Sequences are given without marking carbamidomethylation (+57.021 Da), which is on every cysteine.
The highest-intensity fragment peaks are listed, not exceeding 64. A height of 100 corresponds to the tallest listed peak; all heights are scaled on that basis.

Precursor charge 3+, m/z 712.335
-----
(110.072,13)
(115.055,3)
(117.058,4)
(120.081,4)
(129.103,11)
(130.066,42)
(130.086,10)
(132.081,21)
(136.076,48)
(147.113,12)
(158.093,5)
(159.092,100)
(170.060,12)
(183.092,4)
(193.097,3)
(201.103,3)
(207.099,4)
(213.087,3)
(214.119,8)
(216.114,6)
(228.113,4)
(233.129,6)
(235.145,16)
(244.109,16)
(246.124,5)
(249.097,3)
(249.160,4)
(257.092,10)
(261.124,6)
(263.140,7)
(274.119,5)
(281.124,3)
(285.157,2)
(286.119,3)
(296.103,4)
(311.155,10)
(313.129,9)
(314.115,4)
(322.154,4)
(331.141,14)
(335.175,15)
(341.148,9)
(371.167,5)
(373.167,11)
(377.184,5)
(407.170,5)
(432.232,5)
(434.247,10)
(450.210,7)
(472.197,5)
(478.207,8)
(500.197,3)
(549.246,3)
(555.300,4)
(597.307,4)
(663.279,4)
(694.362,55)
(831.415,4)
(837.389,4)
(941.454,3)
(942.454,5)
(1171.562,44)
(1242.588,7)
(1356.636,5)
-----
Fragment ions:
W immonium 159.092
y6 694.362
Y immonium 136.076
y10 1171.562
internal YV-28 235.145
internal GW 244.109
y3 335.175
b3 331.141
H immonium 110.072
y1 147.113
y1-18 129.103
y1-17 130.086
y4 434.247
b3-18 313.129
internal PDQ 341.148
internal PDQH 478.207
internal VN 214.119
y11 1242.588
internal YV 263.140
internal GW-28 216.114
y2-17 261.124
internal GWY 407.170
internal YVN 377.184
y12 1356.636
a2 246.124
b2 274.119
y8-17 942.454
y7 831.415
y5 597.307
internal PD 213.087
internal VNA 285.157
Peptide call: WSGWYVNAPDQHPYVGMK (0.99)
Mods: none; Monoisotopic mass: 2133.9731 Da; Bonds covered: 11 of 17; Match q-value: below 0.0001; Precursor neutral mass: 2133.983 Da; Stretches of unproven order: W1-S2, W4-V6, P9-Q11, G16-M17

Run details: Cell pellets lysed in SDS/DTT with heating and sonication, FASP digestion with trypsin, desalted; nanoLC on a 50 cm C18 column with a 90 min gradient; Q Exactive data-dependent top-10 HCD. Sample conditions: material: cell pellet. The digesting enzyme was trypsin. Source instrument: Q Exactive.